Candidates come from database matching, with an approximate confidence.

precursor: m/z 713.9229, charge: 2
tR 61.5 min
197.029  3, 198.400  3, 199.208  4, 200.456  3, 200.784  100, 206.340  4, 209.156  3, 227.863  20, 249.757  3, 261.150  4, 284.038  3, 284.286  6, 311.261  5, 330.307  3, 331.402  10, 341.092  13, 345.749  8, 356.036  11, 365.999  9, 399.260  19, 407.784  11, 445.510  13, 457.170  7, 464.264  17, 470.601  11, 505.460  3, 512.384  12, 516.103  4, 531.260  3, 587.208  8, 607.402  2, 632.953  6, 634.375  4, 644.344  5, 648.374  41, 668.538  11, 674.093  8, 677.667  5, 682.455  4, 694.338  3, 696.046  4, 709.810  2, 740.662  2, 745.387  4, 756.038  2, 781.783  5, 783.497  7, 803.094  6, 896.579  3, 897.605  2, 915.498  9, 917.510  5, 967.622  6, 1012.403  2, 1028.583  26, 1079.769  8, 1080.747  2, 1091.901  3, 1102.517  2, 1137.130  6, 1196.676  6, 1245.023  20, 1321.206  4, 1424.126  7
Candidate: GM(+15.99)AALALTGLLPAVL (secure, 99%)
Modified residues: oxidation on M2; Chemical formula: C65H115N15O18S; Cleavages seen: 7 of 14; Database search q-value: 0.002; Neutral mass: 1425.831 Da
Ion assignments: 399.26 (y4), 531.26 (b6), 644.34 (b7), 682.46 (y7), 745.39 (b8), 783.50 (y8), 896.58 (y9), 915.50 (b10), 967.62 (y10), 1028.58 (b11), 1196.68 (b13)

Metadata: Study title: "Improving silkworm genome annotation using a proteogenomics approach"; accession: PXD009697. The sample under study is from Bombyx mori. Proteins extracted, separated by SDS-PAGE, in-gel digested; peptides analysed by shotgun nanoflow LC-MS/MS on an Ettan MDLC system coupled to an LTQ-Orbitrap. Proteins were subjected to digestion with trypsin. The instrument in this experiment was LTQ Orbitrap.